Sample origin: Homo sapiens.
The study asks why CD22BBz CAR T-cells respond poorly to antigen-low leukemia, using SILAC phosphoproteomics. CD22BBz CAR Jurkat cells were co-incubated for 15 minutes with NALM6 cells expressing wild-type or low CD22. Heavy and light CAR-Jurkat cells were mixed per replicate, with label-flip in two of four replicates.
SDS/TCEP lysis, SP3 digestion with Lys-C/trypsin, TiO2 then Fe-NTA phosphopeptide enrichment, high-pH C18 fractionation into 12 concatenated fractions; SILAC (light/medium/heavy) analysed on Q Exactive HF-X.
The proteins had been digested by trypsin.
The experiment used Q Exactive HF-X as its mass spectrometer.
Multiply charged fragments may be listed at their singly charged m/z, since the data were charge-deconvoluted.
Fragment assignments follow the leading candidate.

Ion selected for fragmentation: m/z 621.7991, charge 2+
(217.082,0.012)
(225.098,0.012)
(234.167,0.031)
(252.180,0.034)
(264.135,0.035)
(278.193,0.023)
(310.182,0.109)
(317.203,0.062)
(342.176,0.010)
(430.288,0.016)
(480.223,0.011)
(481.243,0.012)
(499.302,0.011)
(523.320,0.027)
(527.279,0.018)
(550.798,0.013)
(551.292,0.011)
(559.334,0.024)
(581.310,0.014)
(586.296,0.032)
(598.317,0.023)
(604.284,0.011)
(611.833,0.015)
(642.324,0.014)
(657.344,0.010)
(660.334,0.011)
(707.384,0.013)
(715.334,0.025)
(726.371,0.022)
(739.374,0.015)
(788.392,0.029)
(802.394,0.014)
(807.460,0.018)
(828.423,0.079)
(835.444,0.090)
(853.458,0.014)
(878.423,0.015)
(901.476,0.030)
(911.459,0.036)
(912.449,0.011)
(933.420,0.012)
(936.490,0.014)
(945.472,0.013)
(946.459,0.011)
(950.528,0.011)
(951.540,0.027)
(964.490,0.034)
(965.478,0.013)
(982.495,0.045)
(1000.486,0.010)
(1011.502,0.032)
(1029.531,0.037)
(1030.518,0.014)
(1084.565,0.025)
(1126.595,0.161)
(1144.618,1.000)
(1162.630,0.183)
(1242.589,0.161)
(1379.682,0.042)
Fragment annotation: 310.182 [y2 +ER[Label:13C(6)]]; 586.296 [y4 +FE]; 715.334 [y5 +E]; 828.423 [y6 +L]; 234.167 [b2 +R[Label:13C(6)]A]; 933.420 [b7]; 911.459 [y7-H3PO4]; 982.495 [y8-H3PO4]; 317.203 [b3-H3PO4]; 430.288 [b4-H3PO4]; 559.334 [b5-H3PO4]; 835.444 [b7-H3PO4]; 964.490 [b8-H3PO4]; 1242.589 [p]
Leading candidate: R[Label:13C(6)]AT[Phospho]LEFEER[Label:13C(6)] (firm)
Chemical formula: C37[13C]12H80N15O20P | Calculated monoisotopic mass: 1241.5844 Da | Precursor error: -0.6 ppm | Share of listed intensity explained: 26% | Cleavages seen: 5 of 8 | Source protein: Protein phosphatase Slingshot homolog 2 (SSH2, Q76I76) | Protein's organism: Homo sapiens